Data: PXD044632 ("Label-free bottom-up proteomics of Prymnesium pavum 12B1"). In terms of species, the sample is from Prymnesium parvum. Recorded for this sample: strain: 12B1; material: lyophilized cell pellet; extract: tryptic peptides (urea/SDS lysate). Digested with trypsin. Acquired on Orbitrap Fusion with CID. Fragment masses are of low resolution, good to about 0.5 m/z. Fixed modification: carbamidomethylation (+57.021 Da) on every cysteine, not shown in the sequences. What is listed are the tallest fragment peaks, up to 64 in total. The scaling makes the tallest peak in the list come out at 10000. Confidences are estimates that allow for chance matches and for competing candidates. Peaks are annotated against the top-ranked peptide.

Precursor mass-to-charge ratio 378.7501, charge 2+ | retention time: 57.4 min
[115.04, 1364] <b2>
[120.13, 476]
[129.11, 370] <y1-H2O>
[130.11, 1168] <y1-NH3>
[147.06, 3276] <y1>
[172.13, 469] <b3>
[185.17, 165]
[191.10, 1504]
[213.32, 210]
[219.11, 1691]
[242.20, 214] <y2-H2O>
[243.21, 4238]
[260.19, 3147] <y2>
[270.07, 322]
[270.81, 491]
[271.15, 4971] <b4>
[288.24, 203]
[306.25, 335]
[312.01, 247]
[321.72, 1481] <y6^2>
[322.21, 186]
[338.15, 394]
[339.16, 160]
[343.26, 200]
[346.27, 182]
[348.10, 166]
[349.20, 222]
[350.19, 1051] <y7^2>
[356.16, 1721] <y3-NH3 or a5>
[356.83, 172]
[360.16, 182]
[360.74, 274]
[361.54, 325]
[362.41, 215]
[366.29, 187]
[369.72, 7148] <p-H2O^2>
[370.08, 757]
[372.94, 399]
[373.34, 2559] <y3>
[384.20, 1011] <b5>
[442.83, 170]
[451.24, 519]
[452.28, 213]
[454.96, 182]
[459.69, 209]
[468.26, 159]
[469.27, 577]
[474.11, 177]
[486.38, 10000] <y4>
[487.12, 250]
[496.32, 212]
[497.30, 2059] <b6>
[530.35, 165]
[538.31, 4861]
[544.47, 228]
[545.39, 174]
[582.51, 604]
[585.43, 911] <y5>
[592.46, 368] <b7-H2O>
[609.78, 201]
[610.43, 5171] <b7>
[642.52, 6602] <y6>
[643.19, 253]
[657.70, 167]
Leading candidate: GGGVLLLK, probability 99%
Mods: none
Calculated monoisotopic mass: 755.4905 Da
Mass error: -6.4 ppm
Backbone bonds with an ion: 7 of 7
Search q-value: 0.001
Protein's organism: Prymnesium parvum
Neutral mass: 755.486 Da